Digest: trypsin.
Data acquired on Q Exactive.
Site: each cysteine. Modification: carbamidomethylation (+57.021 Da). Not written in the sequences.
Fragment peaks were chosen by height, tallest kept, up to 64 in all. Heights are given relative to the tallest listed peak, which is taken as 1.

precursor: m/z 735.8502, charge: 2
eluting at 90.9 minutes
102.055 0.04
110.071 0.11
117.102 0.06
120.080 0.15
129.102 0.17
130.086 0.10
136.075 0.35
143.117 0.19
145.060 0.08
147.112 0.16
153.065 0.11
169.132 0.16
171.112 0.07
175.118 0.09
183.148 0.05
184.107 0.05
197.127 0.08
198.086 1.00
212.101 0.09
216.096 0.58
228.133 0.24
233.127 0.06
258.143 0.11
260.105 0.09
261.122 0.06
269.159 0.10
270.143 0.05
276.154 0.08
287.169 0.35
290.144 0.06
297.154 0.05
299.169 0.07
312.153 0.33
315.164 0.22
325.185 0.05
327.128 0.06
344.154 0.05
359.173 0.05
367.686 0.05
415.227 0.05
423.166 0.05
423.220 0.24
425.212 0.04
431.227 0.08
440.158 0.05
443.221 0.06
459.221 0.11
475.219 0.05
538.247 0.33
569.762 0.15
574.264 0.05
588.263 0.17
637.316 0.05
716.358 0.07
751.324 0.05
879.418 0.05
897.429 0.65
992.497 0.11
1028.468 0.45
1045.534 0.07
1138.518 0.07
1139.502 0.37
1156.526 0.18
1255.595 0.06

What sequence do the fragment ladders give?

The precursor is at m/z 735.8502, its charge is 2+, and its neutral mass is 1469.686 Da.

With water plus a proton (19.018) as the starting point, the y ladder from the C-terminus reads:
y1 147.112: +128.094 = K
y2 276.154: +129.042 = E
y3 423.220: +147.066 = F
y4 538.247: +115.027 = D
y5 637.316: +99.069 = V
y7 897.429: +260.113 = tentatively L/I + M(+15.99), or P + Y, order unknown
y8 1028.468: +131.039 = M
y9 1156.526: +128.058 = Q
y10 1255.595: +99.069 = V
From the last y ion to the intact peptide (MH+): 215.10 = tentatively N + T, or Q + S, order unknown

Here is the b series, read from the N-terminus and starting from a proton (1.007):
b2 145.060: +144.053 = tentatively G + S, order unknown
b3 216.096: +71.036 = A
b4 315.164: +99.068 = V
b5 443.221: +128.057 = Q
b6 574.264: +131.043 = M

Combined: <144.053>AVQM<260.113>VDFEK. These steps give only the mass of each gap.

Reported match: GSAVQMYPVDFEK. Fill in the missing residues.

144.053 Da is GS, whose residues add up to 144.053.
260.113 Da is YP, whose residues add up to 260.116.
Calculated mass 1469.686 Da; observed 1469.686 Da.

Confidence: 99%
Annotated peaks:
  102.06 Imm-E
  120.08 Imm-F
  129.10 y1-H2O
  130.09 y1-NH3
  136.08 Imm-Y
  143.12 AV-CO internal
  145.06 b2
  147.11 y1
  169.13 PV-CO internal
  171.11 AV internal
  197.13 PV internal
  198.09 b3-H2O
  216.10 b3
  228.13 VQ internal
  233.13 YP-CO internal
  258.14 y2-H2O
  260.11 QM internal
  261.12 YP internal
  276.15 y2
  287.17 a4
  297.15 b4-H2O
  299.17 AVQ internal
  312.15 PVD internal
  315.16 b4
  359.17 y6-NH3++
  367.69 y6++
  415.23 a5
  423.17 QMY internal
  423.22 y3
  425.21 b5-H2O
  443.22 b5
  459.22 PVDF internal
  538.25 y4
  569.76 y9-H2O++
  574.26 b6
  588.26 PVDFE internal
  637.32 y5
  716.36 y6-H2O
  879.42 y7-H2O
  897.43 y7
  1028.47 y8
  1138.52 y9-H2O
  1139.50 y9-NH3
  1156.53 y9
  1255.60 y10